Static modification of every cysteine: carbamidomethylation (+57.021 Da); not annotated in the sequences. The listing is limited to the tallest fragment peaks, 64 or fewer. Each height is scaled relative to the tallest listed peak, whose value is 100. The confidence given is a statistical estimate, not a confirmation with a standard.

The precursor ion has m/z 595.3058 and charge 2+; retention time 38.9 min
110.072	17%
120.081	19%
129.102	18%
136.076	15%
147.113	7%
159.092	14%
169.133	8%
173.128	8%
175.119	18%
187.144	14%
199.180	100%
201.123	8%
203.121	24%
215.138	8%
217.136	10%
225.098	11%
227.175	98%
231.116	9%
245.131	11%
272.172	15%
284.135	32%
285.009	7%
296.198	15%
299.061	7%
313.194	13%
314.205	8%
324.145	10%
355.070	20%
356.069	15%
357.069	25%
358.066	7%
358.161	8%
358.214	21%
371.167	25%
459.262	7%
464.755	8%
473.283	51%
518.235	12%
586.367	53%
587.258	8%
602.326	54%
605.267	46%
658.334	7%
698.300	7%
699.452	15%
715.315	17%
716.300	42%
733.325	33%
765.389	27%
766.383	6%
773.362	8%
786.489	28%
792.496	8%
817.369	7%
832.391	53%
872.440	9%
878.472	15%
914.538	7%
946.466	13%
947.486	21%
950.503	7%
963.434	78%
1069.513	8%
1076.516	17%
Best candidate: ILMVQSFSHQ [confident, 99%]
Molecular formula: C53H84N14O15S
Error: +0.8 ppm
Intensity explained: 53%
Residues whose order the peaks leave open: H9-Q10
Peak identities:
* 199.180 = a2
* 227.175 = b2
* 963.434 = y8
* 832.391 = y7
* 605.267 = y5
* 716.300 = y6-NH3
* 733.325 = y6
* 284.135 = y2
* 371.167 = y3
* 203.121 = int. MV-CO
* 358.214 = b3
* 120.081 = imm. F
* 110.072 = imm. H
* 715.315 = y6-H2O
* 1076.516 = y9
* 518.235 = y4
* 245.131 = int. LM
* 225.098 = int. SH
* 217.136 = int. LM-CO
* 231.116 = int. MV
* 587.258 = y5-H2O
* 358.161 = y6-H2O 2+

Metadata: Organism(s): Homo sapiens. Fragmentation type: HCD.